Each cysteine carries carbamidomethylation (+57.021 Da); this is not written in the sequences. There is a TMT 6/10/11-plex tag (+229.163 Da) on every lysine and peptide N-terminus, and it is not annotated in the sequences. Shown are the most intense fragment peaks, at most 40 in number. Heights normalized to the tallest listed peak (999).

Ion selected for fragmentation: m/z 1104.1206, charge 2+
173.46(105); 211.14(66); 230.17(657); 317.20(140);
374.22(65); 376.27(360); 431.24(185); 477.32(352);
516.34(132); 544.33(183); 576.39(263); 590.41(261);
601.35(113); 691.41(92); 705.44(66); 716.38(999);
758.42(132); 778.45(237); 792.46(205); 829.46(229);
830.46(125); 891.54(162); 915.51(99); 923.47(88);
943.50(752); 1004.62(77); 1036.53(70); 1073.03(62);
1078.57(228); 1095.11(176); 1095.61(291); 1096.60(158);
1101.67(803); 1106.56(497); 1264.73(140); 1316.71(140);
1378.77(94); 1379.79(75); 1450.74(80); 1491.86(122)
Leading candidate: SGGLGDLNYPLVSDITK
Posterior probability: 0.45
Alternative assignments: SGGLGDLNYPLISDVTK (prob. 0.45)
The fragments do not clearly separate these candidates.
Precursor neutral mass: 2206.227 Da
Identified fragments for the first candidate: int. PL at 211.14, intact tag at 230.17, b_1 at 317.20, b_2 at 374.22, y_1 at 376.27, b_3 at 431.24, y_2 at 477.32, a_4 at 516.34, b_4 at 544.33, y_3 at 590.41, b_5 at 601.35, y_4 at 705.44, b_6 at 716.38, y_5 at 792.46, b_7 at 829.46, y_6 at 891.54, a_8 at 915.51, b_8 at 943.50, y_7 at 1004.62, a_9 at 1078.57, precursor-H2O^2 at 1095.11, precursor-NH3^2 at 1095.61, y_8 at 1101.67, b_9 at 1106.56, y_9 at 1264.73, b_11 at 1316.71, y_10 at 1378.77, y_11 at 1491.86

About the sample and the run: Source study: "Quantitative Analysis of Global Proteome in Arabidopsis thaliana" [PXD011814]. This one is from Arabidopsis thaliana. Sample details: material: seedling. Proteins were cut into peptides with trypsin. Mass spectrometer Q Exactive, fragmentation HCD.